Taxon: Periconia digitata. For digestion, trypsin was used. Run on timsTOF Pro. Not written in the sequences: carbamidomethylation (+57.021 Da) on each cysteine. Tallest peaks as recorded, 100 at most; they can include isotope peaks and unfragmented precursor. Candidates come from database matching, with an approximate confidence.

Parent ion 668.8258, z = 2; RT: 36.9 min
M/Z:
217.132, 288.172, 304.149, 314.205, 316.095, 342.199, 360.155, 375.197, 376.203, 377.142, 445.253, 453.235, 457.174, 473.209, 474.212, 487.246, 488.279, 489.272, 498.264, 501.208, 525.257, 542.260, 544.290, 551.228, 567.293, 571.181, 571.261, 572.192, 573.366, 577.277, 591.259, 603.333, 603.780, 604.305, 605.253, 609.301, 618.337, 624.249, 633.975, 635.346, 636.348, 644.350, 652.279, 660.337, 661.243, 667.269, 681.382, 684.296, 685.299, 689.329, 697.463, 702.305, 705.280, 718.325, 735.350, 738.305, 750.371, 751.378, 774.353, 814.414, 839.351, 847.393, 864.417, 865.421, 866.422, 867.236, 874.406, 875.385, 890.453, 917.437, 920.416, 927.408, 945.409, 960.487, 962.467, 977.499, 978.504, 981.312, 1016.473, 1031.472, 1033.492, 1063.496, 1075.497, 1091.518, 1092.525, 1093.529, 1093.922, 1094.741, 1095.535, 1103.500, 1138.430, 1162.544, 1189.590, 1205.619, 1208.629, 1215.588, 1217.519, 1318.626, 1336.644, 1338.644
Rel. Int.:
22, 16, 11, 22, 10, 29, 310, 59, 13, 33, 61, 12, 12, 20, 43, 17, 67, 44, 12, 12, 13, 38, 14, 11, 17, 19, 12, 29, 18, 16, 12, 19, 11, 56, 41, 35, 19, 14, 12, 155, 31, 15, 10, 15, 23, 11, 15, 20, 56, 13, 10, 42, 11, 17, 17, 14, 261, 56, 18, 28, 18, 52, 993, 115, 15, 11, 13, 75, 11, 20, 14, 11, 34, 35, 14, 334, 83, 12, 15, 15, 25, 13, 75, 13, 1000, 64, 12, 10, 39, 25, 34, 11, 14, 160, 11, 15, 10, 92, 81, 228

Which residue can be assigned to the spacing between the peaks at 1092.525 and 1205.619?
A residue mass of 113.084, that of leucine or isoleucine (L/I), matches the observed gap of 113.094.

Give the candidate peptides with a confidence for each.
MLDINDFIAER
Estimated confidence: high

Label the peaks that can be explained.
217.132,a2
342.199,internal LDI
360.155,b3
375.197,y3
376.203,y3 isotope
377.142,internal NDF
488.279,y4
635.346,y5
636.348,y5 isotope
684.296,b6-18
702.305,b6
750.371,y6
751.378,y6 isotope
847.393,y7-17
864.417,y7
865.421,y7 isotope
866.422,y7 2nd isotope
960.487,y8-17
962.467,b8
977.499,y8
978.504,y8 isotope
1016.473,b9-17
1033.492,b9
1075.497,y9-17
1092.525,y9
1093.529,y9 isotope
1162.544,b10
1205.619,y10
1336.644,precursor